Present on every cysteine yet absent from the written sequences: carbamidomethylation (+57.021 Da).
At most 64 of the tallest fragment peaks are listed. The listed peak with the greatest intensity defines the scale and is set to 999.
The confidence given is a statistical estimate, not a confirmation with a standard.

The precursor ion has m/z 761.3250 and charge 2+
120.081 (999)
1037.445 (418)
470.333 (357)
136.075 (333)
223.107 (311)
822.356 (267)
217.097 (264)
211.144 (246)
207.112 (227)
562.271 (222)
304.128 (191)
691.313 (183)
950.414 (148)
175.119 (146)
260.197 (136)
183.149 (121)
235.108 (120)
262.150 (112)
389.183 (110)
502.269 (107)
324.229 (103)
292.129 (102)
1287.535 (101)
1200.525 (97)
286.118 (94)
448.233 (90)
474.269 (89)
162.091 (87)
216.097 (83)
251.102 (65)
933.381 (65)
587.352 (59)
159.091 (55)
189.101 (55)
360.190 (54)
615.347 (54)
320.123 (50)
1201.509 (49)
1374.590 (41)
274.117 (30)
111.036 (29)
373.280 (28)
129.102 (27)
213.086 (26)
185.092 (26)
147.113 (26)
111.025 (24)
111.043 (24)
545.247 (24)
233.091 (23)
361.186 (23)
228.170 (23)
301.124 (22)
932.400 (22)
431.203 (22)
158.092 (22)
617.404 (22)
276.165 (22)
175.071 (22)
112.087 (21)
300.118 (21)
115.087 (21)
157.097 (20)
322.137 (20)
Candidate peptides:
1) FSSYSQMENWSR (prob. 0.99)
PTMs: none
Molecular formula: C66H92N18O22S
Calculated monoisotopic mass: 1520.6354 Da
Share of listed intensity explained: 66%
Cleavages seen: 10 of 11
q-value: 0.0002
Observed mass: 1520.635 Da
Residues the ladder does not order: F1-S2
Fragment matches:
175.119: y1
262.150: y2
448.233: y3
562.271: y4
691.313: y5
822.356: y6
950.414: y7
1037.445: y8
1287.535: y10
235.108: b2
322.137: b3
158.092: y1-17
431.203: y3-17
545.247: y4-17
932.400: y7-18
933.381: y7-17
217.097: b2-18
304.128: b3-18
207.112: a2
175.071: SS internal
216.097: SQ internal
223.107: SY-28 internal
233.091: SY-18 internal
251.102: SY internal
274.117: WS internal
112.087: immonium R-17
120.081: immonium F
136.075: immonium Y
159.091: immonium W

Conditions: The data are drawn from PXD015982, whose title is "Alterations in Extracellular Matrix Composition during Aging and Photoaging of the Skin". The sample was obtained from Homo sapiens. Cryo-milled skin was extracted step-wise into a cellular fraction (NaCl/CHAPS), a soluble ECM fraction (chaotrope) and an insoluble ECM fraction (CNBr digest). Each fraction was digested by FASP with trypsin and analysed by nanoLC C18 120-min gradient on an LTQ Orbitrap Velos with top-20 CID. Recorded for this sample: material: skin, inner arm (sun-protected). enzyme=trypsin. MS instrument: LTQ Orbitrap Velos.